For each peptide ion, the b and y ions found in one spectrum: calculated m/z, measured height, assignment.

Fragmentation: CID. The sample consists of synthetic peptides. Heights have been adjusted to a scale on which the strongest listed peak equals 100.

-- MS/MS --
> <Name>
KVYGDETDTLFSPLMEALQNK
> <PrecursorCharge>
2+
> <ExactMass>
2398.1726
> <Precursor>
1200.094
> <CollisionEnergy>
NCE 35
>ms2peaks
563.282; 50 [b5]
565.797; 17 [y10++]
573.336; 25 [y5]
692.325; 17 [b6]
702.378; 17 [y6]
783.888; 8 [b14++]
793.373; 8 [b7]
833.419; 25 [y7]
849.408; 17 [b15++]
908.400; 42 [b8]
913.930; 8 [b16++]
946.503; 17 [y8]
976.469; 25 [y17++]
1004.980; 8 [y18++]
1005.990; 8 [b18++]
1009.447; 25 [b9]
1043.555; 92 [y9]
1070.019; 42 [b19++]
1086.512; 17 [y19++]
1122.531; 58 [b10]
1127.041; 17 [b20++]
1130.587; 100 [y10]
1136.046; 58 [y20++]
1269.600; 67 [b11]
1277.656; 75 [y11]
1356.632; 58 [b12]
1390.740; 25 [y12]
1491.788; 67 [y13]
1566.769; 8 [b14]
1606.815; 25 [y14]
1707.862; 17 [y15]
1826.852; 17 [b16]
1836.905; 33 [y16]
1897.889; 17 [b17]

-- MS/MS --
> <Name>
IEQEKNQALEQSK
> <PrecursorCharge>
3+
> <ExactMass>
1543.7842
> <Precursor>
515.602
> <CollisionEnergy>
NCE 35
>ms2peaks
234.145; 4 [y2]
243.134; 5 [b2]
246.127; 2 [y4++]
302.669; 14 [y5++]
314.669; 4 [b5++]
338.187; 9 [y6++]
362.203; 7 [y3]
371.193; 21 [b3]
402.217; 6 [y7++]
435.719; 68 [b7++]
459.238; 7 [y8++]
471.238; 100 [b8++]
491.246; 61 [y4]
500.235; 11 [b4]
527.780; 12 [b9++]
587.807; 10 [y10++]
592.301; 9 [b10++]
604.330; 95 [y5]
628.330; 8 [b5]
651.836; 15 [y11++]
656.331; 8 [b11++]
675.367; 52 [y6]
699.847; 8 [b12++]
716.357; 9 [y12++]
742.373; 9 [b6]
803.426; 5 [y7]
870.432; 5 [b7]
941.469; 5 [b8]

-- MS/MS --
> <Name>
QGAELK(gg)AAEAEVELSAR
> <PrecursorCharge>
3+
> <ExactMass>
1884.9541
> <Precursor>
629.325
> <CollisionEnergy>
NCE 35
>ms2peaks
246.156; 20 [y2]
257.124; 2 [b3]
333.188; 44 [y3]
337.695; 5 [y6++]
371.198; 3 [b6++]
386.167; 6 [b4]
402.217; 2 [y7++]
437.735; 6 [y8++]
442.235; 4 [b8++]
446.272; 55 [y4]
499.251; 15 [b5]
502.256; 5 [y9++]
506.757; 9 [b9++]
537.775; 6 [y10++]
542.275; 17 [b10++]
573.293; 7 [y11++]
575.315; 100 [y5]
606.796; 37 [b11++]
656.331; 27 [b12++]
674.383; 73 [y6]
694.362; 15 [y12++]
720.852; 12 [b13++]
741.389; 9 [b6]
750.904; 12 [y13++]
777.394; 23 [b14++]
803.426; 46 [y7]
812.426; 30 [b7]
815.426; 6 [y14++]
820.910; 17 [b15++]
850.944; 4 [y15++]
856.429; 5 [b16++]
874.463; 34 [y8]
879.455; 4 [y16++]
883.463; 5 [b8]
1003.505; 13 [y9]
1012.506; 3 [b9]
1074.543; 3 [y10]
1083.543; 2 [b10]
1145.580; 2 [y11]

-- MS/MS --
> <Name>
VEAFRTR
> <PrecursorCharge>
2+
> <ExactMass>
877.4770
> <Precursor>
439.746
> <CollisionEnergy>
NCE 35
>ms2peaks
175.119; 7 [y1]
229.118; 13 [b2]
276.167; 5 [y2]
300.155; 3 [b3]
325.690; 100 [y5++]
390.212; 13 [y6++]
432.268; 1 [y3]
579.336; 2 [y4]
603.325; 5 [b5]
650.373; 8 [y5]
704.373; 4 [b6]

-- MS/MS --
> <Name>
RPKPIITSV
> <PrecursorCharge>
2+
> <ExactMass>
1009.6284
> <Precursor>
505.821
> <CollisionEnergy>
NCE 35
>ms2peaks
205.118; 15 [y2]
254.161; 40 [b2]
306.166; 18 [y3]
353.242; 5 [b6++]
382.256; 19 [b3]
403.766; 27 [b7++]
419.250; 3 [y4]
447.282; 100 [b8++]
479.309; 4 [b4]
592.393; 18 [b5]
629.387; 7 [y6]
705.477; 76 [b6]
757.482; 17 [y7]
806.525; 17 [b7]
854.535; 4 [y8]
893.557; 6 [b8]